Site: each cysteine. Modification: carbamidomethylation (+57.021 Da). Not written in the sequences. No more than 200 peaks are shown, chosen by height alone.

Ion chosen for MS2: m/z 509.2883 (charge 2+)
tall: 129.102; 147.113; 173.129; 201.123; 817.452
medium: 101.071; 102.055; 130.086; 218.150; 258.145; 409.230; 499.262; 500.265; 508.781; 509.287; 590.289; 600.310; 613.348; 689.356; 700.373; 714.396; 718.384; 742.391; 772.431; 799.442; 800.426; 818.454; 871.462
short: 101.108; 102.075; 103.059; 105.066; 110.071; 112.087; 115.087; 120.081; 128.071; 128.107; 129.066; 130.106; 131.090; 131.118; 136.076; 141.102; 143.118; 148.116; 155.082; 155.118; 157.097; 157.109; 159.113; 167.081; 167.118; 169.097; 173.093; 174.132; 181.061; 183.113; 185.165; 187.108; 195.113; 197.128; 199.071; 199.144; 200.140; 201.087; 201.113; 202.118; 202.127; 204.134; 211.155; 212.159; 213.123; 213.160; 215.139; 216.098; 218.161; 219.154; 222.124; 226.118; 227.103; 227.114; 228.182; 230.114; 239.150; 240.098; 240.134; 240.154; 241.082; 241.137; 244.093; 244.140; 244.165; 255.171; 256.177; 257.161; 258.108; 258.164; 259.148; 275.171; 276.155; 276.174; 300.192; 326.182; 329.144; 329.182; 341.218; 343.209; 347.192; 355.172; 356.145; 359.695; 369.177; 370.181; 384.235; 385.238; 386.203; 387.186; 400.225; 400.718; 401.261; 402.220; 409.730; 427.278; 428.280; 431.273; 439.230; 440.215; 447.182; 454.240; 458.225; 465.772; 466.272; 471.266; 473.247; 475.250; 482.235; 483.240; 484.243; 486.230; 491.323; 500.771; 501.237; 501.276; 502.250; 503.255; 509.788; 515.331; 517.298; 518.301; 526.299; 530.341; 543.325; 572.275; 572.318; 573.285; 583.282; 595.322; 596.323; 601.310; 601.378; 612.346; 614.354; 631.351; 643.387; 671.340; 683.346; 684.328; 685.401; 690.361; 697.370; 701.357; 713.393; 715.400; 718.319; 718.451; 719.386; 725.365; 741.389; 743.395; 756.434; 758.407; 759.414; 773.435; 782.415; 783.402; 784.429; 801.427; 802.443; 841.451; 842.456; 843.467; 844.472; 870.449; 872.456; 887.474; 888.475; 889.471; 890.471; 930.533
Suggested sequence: SLVSRQEAK, 0.99
Mods: none; Molecular formula: C42H76N14O15; Calculated monoisotopic mass: 1016.5615 Da; Error: +0.6 ppm; Backbone bonds with an ion: 8 of 8; Measured neutral mass: 1016.562 Da; Residues the ladder does not order: none
Peak labels: 101.071 (imm Q) | 101.108 (imm K) | 102.055 (imm E) | 102.075 (imm Q+i) | 103.059 (imm E+i) | 112.087 (imm R-NH3) | 129.102 (y1-H2O) | 130.086 (y1-NH3) | 130.106 (y1-H2O+i) | 131.090 (y1-NH3+i) | 147.113 (y1) | 148.116 (y1+i) | 159.113 (internal VS-CO) | 169.097 (internal VS-H2O) | 173.093 (internal EA-CO) | 173.129 (a2) | 174.132 (a2+i) | 183.113 (b2-H2O) | 185.165 (internal LV-CO) | 187.108 (internal VS) | 200.140 (y2-H2O) | 201.087 (internal EA) | 201.123 (b2) | 202.127 (b2+i) | 213.160 (internal LV) | 218.150 (y2) | 219.154 (y2+i) | 230.114 (internal QE-CO) | 240.098 (internal QE-H2O) | 244.140 (internal SR) | 258.108 (internal QE) | 300.192 (b3) | 329.144 (internal QEA) | 329.182 (y3-H2O) | 343.209 (internal VSR) | 347.192 (y3) | 359.695 (y6(2+)) | 400.225 (y7-H2O(2+)) | 400.718 (b7(2+)) | 409.230 (y7(2+)) | 409.730 (y7(2+)+i) | 458.225 (y4-NH3) | 465.772 (y8(2+)) | 466.272 (y8(2+)+i) | 471.266 (internal VSRQ) | 475.250 (y4) | 509.287 (p(2+)) | 509.788 (p(2+)+i) | 515.331 (a5) | 526.299 (b5-NH3) | 543.325 (b5) | 631.351 (y5) | 700.373 (y6-H2O) | 701.357 (y6-NH3) | 718.384 (y6) | 719.386 (y6+i) | 772.431 (a7) | 773.435 (a7+i) | 782.415 (b7-H2O) | 783.402 (b7-NH3) | 799.442 (y7-H2O) | 800.426 (b7) | 801.427 (b7+i) | 817.452 (y7) | 818.454 (y7+i) | 843.467 (a8) | 844.472 (a8+i) | 871.462 (b8) | 930.533 (y8)

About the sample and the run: Sample origin: Mus musculus. Sample conditions: treatment: germ-free. The protease here was trypsin. Fragmentation technique: HCD.